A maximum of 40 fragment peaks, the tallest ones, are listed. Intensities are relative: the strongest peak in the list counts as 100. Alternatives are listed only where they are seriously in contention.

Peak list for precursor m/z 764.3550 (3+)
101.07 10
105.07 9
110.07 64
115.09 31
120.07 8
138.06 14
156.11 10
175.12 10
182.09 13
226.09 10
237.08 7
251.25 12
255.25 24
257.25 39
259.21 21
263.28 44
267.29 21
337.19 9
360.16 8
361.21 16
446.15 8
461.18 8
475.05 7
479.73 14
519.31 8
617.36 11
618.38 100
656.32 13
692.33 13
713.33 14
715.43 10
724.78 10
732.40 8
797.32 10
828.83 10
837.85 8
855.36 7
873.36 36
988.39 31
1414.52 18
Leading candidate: (+304.21)-VDVPQNSC(+57.02)VDC(+57.02)GAAHSDR, 99%
PTMs: a TMTpro tag on the N-terminus, carbamidomethylation on C8 and carbamidomethylation on C11
Explained intensity: 47%
Cleavages seen: 9 of 17
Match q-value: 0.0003
Precursor neutral mass: 2290.043 Da
Peak annotations:
101.07 10 Q immonium
105.07 9 unassigned
110.07 64 H immonium
115.09 31 unassigned
120.07 8 unassigned
138.06 14 unassigned
156.11 10 unassigned
175.12 10 y(1)
182.09 13 unassigned
226.09 10 unassigned
237.08 7 unassigned
251.25 12 unassigned
255.25 24 unassigned
257.25 39 unassigned
259.21 21 unassigned
263.28 44 unassigned
267.29 21 unassigned
337.19 9 unassigned
360.16 8 y(3)-NH3
361.21 16 unassigned
446.15 8 unassigned
461.18 8 int. NSC(+57.02)V
475.05 7 unassigned
479.73 14 unassigned
519.31 8 b(2)
617.36 11 unassigned
618.38 100 b(3)
656.32 13 y(6)
692.33 13 unassigned
713.33 14 y(7)
715.43 10 b(4)
724.78 10 y(13)(2+)
732.40 8 unassigned
797.32 10 unassigned
828.83 10 y(15)-NH3(2+)
837.85 8 unassigned
855.36 7 y(8)-H2O
873.36 36 y(8)
988.39 31 y(9)
1414.52 18 unassigned

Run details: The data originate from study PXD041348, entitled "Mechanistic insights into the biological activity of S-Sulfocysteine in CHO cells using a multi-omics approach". The sample was obtained from Cricetulus griseus. The protease here was trypsin. Instrument of acquisition: timsTOF Pro.